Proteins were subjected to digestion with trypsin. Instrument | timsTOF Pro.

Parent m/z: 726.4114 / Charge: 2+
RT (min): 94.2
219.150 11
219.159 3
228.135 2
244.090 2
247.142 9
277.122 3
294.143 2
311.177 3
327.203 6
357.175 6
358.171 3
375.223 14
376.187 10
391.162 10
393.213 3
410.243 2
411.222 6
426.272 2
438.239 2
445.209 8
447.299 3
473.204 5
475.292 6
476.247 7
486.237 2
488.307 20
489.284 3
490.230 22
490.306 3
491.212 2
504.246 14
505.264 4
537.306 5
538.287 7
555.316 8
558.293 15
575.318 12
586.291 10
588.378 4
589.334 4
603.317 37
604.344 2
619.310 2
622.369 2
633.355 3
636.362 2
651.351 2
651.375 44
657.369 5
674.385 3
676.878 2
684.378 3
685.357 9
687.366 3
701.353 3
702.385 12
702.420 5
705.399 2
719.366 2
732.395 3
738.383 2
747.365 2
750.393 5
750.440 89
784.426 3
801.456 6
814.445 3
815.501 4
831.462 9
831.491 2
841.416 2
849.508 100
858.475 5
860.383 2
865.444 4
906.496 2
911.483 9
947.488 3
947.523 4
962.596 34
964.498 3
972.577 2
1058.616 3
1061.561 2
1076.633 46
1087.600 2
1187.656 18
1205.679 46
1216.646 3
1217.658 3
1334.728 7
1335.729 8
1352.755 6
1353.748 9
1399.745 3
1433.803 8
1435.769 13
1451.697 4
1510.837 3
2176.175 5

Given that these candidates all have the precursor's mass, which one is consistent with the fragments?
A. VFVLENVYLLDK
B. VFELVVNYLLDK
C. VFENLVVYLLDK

C, peptide VFENLVVYLLDK. Matched b and y ions per candidate: 11 for A, 11 for B and 17 for C.

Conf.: near certain
Interpreted peaks: 219.150: a2, 228.135: int NL, 247.142: b2, 327.203: int NLV, 357.175: int ENL, 358.171: b3-H2O, 375.223: y3, 376.187: b3, 391.162: int FEN, 426.272: int NLVV, 473.204: b4-NH3, 475.292: int LVVY, 488.307: y4, 490.230: b4, 504.246: int FENL, 505.264: int YLLD, 575.318: a5, 586.291: b5-NH3, 603.317: b5, 633.355: y5-H2O, 651.375: y5, 674.385: a6, 676.878: y11 2+, 684.378: b6-H2O, 685.357: b6-NH3, 702.385: b6, 750.440: y6, 784.426: b7-NH3, 801.456: b7, 831.491: y7-H2O, 849.508: y7, 947.488: b8-NH3, 962.596: y8, 964.498: b8, 1058.616: y9-H2O, 1076.633: y9, 1187.656: y10-H2O, 1205.679: y10, 1334.728: y11-H2O, 1335.729: y11-NH3, 1352.755: y11, 1353.748: y11 M+1